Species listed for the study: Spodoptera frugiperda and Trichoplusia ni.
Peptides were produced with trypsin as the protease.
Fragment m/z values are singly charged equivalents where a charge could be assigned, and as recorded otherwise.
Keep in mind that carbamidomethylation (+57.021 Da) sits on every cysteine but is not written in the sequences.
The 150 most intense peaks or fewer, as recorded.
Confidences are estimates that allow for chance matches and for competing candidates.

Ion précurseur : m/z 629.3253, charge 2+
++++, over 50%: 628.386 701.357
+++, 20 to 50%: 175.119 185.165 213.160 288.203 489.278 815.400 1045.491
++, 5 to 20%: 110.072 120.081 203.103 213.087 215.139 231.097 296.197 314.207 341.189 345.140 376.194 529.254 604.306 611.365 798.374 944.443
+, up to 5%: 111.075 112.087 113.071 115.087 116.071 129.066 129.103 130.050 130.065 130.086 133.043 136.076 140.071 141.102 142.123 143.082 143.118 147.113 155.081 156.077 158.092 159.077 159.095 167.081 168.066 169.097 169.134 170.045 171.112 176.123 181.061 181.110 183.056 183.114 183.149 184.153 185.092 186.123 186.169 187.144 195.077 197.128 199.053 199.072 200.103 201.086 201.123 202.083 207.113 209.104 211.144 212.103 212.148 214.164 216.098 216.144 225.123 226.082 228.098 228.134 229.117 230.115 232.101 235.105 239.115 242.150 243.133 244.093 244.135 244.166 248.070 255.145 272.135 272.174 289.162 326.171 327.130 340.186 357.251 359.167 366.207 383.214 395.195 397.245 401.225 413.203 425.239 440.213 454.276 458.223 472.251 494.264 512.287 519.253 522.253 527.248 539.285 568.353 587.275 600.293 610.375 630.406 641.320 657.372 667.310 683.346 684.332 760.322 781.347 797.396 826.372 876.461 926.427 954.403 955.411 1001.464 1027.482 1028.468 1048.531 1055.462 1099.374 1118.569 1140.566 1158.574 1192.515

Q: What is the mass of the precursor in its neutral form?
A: The value is 1256.636 Da, the product of (m/z − 1.00728) and 2.

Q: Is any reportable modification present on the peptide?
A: No modification to report.

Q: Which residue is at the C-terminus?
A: That is arginine (R).

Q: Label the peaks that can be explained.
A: {"175.119": "y1", "289.162": "y2", "376.194": "y3", "489.278": "y4", "604.306": "y5", "701.357": "y6", "815.400": "y7", "944.443": "y8", "1045.491": "y9", "1158.574": "y10", "213.160": "b2", "314.207": "b3", "158.092": "y1-NH3", "272.135": "y2-NH3", "359.167": "y3-NH3", "472.251": "y4-NH3", "587.275": "y5-NH3", "683.346": "y6-H2O", "684.332": "y6-NH3", "797.396": "y7-H2O", "798.374": "y7-NH3", "926.427": "y8-H2O", "1027.482": "y9-H2O", "1028.468": "y9-NH3", "1140.566": "y10-H2O", "296.197": "b3-H2O", "425.239": "b4-H2O", "539.285": "b5-H2O", "185.165": "a2", "183.114": "LS-H2O internal", "185.092": "PD-CO internal", "187.144": "LT-CO internal", "197.128": "LT-H2O internal", "201.123": "LS internal", "202.083": "SN internal", "203.103": "TE-CO internal", "212.103": "NP internal", "213.087": "PD internal", "215.139": "LT internal", "216.098": "EN-CO internal", "226.082": "EN-H2O internal", "229.117": "DL internal", "231.097": "TE internal", "244.093": "EN internal", "326.171": "PDL internal", "327.130": "NPD internal", "345.140": "TEN internal", "413.203": "PDLS internal", "440.213": "NPDL internal", "458.223": "LTEN internal", "527.248": "PDLSN internal", "112.087": "immonium R-NH3", "159.095": "y1-NH3 13C", "176.123": "y1 13C", "186.169": "a2 13C", "214.164": "b2 13C", "216.144": "LT internal 13C", "232.101": "TE internal 13C"}

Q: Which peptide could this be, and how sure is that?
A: {"VLTENPDLSNR": "99%"}

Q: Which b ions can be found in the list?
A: b2 and b3.

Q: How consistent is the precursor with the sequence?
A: Taking 629.3253 as the calculated m/z, the error equals 0.0 ppm.

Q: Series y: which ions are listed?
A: y1, y2, y3, y4, y5, y6, y7, y8, y9 and y10.